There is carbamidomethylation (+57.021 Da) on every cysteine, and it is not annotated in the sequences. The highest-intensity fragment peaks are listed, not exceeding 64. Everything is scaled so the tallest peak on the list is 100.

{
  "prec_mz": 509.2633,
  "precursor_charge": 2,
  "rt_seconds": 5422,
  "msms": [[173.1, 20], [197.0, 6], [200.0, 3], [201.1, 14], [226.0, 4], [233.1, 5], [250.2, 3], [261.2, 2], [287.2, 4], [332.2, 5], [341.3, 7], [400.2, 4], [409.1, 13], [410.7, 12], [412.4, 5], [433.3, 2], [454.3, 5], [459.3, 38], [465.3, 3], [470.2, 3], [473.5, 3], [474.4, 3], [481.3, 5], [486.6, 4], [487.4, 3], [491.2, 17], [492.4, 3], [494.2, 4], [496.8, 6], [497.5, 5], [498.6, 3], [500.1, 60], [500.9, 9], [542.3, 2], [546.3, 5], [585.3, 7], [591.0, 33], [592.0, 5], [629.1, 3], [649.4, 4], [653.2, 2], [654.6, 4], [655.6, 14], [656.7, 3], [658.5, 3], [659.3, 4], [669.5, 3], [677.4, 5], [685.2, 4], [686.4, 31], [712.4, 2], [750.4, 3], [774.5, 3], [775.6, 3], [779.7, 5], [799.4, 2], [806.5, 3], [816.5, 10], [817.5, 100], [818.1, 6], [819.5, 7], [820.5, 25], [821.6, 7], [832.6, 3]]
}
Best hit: SIMTMLDAK[+8.0142] [0.99]
Modified residues: a heavy SILAC label on K9
Chemical formula: C36[13C]6H76N8[15N]2O14S2
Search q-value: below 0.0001
Species: Staphylococcus aureus
Residues the ladder does not order: S1-I2, D7-K9
Fragment ions: 173.1 [a2] | 201.1 [b2] | 332.2 [b3] | 341.3 [y3] | 409.1 [y7++] | 433.3 [b4] | 454.3 [y4] | 500.1 [precursor-H2O++] | 546.3 [b5-H2O] | 585.3 [y5] | 659.3 [b6-H2O] | 677.4 [b6] | 686.4 [y6] | 774.5 [b7-H2O] | 799.4 [y7-H2O] | 817.5 [y7]

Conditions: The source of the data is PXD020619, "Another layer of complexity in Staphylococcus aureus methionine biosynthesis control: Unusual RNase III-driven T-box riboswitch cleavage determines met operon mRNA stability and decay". The sample derives from Staphylococcus aureus subsp. aureus str. Newman. Digest: trypsin. Peptide fragmentation: CID. The fragment scans are low resolution (about ±0.5 m/z).